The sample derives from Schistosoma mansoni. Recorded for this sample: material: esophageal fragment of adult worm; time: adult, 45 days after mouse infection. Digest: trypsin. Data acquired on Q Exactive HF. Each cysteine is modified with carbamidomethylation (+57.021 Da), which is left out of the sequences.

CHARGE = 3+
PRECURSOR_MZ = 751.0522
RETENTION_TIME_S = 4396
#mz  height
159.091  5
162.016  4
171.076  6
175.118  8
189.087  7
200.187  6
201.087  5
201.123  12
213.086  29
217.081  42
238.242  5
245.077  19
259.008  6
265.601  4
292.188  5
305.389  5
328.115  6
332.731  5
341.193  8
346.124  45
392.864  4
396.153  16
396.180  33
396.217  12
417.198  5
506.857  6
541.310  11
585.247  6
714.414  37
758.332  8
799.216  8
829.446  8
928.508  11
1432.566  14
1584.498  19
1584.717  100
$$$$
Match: TDEVPDIGSDLDLINITVGHK (60%)
Fragment annotation: 346.124 b_3 | 217.081 b_2 | 541.310 y_5 | 341.193 y_3 | 189.087 a_2 | 328.115 b_3-H2O